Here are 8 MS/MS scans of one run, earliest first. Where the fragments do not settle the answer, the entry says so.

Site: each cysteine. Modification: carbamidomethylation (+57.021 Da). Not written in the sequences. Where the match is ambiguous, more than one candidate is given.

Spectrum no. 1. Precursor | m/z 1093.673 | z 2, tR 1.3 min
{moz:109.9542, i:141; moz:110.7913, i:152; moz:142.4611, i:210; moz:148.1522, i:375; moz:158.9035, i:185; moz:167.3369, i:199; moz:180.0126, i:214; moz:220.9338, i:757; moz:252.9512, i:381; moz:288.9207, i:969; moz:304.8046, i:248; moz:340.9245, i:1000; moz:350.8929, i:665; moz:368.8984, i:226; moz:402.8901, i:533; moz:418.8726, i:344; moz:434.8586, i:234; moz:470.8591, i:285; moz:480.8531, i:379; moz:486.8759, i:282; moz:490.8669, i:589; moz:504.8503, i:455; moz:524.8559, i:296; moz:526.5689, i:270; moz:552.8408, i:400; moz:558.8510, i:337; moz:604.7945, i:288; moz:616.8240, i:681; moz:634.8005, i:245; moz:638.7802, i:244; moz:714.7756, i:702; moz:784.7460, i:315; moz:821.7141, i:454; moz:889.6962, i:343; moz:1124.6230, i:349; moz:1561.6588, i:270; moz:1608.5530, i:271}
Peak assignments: no ion series assigned
Best match: no peptide assigned

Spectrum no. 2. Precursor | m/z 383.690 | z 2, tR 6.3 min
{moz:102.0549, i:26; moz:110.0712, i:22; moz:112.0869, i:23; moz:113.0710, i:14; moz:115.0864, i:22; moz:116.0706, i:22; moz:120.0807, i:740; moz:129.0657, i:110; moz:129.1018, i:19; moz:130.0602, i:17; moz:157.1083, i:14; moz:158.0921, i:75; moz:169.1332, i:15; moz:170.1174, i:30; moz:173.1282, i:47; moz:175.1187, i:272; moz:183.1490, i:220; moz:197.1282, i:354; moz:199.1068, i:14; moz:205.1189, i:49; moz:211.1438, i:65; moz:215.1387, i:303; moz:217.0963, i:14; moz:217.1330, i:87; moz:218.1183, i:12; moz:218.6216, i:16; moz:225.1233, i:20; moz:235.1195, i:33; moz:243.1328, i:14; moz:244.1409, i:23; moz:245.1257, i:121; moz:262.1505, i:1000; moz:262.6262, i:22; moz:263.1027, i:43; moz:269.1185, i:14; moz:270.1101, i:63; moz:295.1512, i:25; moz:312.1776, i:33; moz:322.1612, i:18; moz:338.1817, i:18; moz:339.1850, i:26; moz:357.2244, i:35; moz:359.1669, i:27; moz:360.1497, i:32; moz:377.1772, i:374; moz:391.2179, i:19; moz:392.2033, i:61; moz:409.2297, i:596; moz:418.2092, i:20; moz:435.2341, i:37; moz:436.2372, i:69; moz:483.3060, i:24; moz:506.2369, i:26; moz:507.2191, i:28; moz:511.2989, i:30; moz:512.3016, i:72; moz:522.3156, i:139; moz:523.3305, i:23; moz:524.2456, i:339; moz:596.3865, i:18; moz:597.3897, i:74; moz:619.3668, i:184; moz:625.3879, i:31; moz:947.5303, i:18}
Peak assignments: no ion series assigned
Best match: no confident match

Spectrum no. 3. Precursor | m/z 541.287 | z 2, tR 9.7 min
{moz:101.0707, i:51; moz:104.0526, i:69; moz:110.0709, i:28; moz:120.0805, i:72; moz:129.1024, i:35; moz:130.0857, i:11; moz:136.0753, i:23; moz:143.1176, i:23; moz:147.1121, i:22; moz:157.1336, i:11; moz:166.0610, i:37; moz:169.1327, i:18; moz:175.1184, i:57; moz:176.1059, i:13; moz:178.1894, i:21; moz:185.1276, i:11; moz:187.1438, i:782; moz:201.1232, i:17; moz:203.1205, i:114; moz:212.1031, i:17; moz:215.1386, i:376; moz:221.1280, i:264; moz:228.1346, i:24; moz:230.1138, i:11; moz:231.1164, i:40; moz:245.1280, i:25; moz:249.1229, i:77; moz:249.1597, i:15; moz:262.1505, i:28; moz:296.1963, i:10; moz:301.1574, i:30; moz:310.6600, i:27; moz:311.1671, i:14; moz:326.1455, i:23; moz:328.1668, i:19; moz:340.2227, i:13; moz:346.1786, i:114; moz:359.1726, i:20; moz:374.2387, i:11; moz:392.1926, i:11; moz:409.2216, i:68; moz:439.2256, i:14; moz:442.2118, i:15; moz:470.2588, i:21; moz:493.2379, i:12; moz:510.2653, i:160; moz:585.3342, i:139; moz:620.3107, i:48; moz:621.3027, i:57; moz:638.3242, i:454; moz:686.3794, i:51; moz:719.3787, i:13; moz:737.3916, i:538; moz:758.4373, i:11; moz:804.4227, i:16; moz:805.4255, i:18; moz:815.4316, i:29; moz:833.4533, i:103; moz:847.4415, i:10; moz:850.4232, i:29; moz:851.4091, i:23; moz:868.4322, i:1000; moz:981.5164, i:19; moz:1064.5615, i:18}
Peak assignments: no ion series assigned
Best match: no reliable match

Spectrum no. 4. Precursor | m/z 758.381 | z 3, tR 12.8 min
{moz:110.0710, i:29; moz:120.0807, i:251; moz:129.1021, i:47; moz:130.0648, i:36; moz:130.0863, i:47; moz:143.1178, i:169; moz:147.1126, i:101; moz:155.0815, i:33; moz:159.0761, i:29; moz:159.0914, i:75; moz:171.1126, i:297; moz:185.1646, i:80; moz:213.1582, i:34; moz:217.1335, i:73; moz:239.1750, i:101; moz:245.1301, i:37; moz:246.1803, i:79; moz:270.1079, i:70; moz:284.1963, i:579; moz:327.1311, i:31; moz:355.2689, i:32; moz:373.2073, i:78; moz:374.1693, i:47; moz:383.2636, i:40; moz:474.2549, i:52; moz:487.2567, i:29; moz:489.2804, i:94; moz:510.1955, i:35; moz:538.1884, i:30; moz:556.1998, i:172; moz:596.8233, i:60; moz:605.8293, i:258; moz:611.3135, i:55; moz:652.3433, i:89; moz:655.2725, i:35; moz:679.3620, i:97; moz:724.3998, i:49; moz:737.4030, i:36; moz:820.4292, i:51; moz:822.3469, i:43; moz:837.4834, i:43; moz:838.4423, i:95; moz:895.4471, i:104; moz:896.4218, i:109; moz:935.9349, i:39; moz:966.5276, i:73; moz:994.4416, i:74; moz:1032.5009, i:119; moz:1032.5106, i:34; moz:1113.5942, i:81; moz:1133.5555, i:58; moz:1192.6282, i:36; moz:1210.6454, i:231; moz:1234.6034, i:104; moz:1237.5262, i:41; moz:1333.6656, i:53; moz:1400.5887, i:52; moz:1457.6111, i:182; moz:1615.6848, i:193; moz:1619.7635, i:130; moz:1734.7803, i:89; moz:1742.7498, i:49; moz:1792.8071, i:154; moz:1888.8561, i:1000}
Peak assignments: no ion series assigned
Best match: no peptide assigned

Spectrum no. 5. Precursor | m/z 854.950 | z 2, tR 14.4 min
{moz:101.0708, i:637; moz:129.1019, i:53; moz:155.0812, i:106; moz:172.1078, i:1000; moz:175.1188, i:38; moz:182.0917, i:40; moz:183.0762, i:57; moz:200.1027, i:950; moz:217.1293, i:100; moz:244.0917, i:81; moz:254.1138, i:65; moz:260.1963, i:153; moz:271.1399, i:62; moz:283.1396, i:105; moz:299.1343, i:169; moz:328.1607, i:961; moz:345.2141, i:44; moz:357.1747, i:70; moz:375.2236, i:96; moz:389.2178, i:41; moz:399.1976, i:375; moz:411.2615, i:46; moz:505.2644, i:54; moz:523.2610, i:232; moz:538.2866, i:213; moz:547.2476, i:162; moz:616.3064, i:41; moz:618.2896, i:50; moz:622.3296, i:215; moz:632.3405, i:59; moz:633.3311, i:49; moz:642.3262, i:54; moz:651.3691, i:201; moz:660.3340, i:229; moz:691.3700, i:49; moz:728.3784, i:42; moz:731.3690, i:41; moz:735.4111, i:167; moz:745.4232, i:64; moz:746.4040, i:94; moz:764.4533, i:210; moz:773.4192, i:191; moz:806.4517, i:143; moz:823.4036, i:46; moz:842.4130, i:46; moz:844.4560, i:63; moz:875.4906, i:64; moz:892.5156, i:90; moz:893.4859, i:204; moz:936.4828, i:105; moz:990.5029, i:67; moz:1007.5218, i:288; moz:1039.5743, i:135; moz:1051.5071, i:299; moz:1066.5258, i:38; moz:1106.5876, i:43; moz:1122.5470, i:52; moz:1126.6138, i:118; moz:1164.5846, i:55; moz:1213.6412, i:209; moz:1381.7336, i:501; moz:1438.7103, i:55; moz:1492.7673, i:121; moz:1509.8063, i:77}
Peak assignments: no ion series assigned
Best match: no reliable match

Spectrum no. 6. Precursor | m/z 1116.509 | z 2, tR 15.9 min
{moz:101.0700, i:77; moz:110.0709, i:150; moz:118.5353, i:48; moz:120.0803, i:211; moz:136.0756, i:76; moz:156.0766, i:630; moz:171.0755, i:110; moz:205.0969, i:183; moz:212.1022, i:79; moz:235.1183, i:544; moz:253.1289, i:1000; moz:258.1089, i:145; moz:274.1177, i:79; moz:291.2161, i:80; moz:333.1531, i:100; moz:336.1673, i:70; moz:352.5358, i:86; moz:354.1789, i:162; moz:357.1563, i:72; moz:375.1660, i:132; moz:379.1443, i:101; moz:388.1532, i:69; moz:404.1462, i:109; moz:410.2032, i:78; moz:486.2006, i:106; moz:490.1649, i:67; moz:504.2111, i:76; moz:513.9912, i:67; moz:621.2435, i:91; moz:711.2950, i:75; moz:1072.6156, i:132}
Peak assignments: no ion series assigned
Best match: unidentified

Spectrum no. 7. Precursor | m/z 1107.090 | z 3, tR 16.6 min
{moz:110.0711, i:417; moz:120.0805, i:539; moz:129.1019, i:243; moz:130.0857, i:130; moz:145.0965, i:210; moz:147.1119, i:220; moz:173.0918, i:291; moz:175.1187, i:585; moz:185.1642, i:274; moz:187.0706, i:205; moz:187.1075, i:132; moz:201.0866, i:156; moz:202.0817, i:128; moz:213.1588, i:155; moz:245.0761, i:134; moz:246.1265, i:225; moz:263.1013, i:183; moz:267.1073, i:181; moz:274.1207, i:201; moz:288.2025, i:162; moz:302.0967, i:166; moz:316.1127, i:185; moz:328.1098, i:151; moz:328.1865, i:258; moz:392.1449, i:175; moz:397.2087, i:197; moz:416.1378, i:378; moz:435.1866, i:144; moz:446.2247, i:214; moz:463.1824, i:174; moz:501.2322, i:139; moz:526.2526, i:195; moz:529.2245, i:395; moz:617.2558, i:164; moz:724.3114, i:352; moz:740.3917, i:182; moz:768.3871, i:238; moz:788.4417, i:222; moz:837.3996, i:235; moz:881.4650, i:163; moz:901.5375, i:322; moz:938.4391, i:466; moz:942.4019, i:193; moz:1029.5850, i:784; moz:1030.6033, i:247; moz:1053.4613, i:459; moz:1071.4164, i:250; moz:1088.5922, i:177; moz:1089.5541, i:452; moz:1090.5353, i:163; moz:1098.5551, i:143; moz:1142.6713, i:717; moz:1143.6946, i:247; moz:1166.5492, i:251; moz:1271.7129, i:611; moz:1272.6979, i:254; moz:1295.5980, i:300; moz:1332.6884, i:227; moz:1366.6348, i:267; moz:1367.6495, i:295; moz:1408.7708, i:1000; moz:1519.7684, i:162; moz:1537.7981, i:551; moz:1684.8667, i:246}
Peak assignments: no ion series assigned
Best match: unknown

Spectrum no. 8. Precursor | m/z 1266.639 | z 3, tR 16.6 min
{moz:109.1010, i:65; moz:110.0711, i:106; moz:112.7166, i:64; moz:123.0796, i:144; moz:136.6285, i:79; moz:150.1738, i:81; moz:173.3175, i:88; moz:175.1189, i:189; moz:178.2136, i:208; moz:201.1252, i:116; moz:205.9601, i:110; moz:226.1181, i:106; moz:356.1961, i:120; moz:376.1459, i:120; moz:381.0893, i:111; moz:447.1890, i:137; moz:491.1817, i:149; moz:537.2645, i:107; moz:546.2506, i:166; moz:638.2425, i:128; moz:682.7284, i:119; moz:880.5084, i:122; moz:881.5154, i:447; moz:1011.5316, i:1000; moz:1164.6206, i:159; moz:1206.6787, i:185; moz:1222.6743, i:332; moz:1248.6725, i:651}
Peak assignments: no ion series assigned
Best match: unidentified

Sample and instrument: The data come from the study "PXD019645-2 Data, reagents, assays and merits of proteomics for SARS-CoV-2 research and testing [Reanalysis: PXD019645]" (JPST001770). Protease for the digest: trypsin. Run on Orbitrap Fusion Lumos.